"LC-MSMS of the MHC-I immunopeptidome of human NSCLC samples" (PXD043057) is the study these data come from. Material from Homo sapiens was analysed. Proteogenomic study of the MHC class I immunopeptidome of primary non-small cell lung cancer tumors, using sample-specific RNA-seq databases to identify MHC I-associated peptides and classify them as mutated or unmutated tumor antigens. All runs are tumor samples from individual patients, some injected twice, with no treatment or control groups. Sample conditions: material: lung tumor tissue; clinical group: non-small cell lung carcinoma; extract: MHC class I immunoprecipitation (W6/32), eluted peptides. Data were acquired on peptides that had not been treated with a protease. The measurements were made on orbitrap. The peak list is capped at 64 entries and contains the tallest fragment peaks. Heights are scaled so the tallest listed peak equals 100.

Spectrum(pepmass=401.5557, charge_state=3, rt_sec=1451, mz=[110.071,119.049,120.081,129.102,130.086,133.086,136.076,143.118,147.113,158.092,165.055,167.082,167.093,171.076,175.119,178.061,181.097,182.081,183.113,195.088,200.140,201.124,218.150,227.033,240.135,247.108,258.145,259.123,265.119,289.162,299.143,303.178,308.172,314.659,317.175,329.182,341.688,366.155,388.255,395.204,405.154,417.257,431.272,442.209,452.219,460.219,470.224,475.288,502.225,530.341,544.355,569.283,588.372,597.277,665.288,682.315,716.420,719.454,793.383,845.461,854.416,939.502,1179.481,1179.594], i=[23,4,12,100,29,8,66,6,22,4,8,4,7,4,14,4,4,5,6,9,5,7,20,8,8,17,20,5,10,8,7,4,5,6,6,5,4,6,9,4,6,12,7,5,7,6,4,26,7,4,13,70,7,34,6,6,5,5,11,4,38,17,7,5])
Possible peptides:
  EYKGHLSGLAK, probability 98%
Elemental formula: C54H87N15O16; Theoretical neutral mass: 1201.6455 Da; Precursor error: -0.2 ppm; Intensity explained: 55%; Cleavages seen: 5 of 10; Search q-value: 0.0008; Source protein: Plectin (PLEC, Q15149); Neutral mass: 1201.645 Da
Assignments: 147.113 is y(1), 218.150 is y(2), 388.255 is y(4), 475.288 is y(5), 588.372 is y(6), 129.102 is y(1)-H2O, 130.086 is y(1)-NH3, 200.140 is y(2)-H2O, 201.124 is y(2)-NH3, 460.219 is b(4)-H2O, 597.277 is b(5)-H2O, 299.143 is b(5)-H2O 2+, 854.416 is b(8)-H2O, 265.119 is a(2), 240.135 is int(LSG-H2O), 258.145 is int(LSG), 308.172 is int(GHL), 329.182 is int(SGLA), 395.204 is int(GHLS), 110.071 is imm H, 136.076 is imm Y